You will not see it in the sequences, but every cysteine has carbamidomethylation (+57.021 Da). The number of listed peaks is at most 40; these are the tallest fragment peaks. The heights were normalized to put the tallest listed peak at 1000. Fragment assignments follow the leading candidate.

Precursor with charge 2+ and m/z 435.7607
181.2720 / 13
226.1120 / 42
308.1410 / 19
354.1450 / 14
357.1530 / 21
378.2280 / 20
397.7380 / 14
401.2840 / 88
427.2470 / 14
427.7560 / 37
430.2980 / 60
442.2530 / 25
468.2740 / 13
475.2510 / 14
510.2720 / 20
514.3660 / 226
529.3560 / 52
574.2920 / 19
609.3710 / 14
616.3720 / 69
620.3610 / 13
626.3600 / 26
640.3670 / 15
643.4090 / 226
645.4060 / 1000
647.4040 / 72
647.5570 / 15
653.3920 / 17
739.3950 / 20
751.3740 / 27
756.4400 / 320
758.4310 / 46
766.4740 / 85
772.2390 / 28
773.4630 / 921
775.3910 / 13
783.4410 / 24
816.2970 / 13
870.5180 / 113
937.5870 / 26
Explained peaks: 645.41 = y(5) | 773.46 = y(6) | 756.44 = y(6)-NH3 | 514.37 = y(4) | 870.52 = parent | 401.28 = y(3) | 357.15 = b(3) | 427.25 = parent-NH3++
Best hit: PQMIIIR
Conf.: 98%
Bonds covered: 4 of 6 | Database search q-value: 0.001 | From protein: Eukaryotic translation initiation factor 2 subunit gamma (PDIGIT_LOCUS14802, A0A9W4XZ79) | Precursor neutral mass: 869.507 Da | Order not fixed by the main ion series: I5-R7

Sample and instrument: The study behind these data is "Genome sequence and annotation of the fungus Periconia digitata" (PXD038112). The biological material was derived from Periconia digitata. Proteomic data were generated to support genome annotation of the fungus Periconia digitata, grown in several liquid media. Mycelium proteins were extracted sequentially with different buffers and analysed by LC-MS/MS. Digestion: trypsin. Note that the instrument was timsTOF Pro.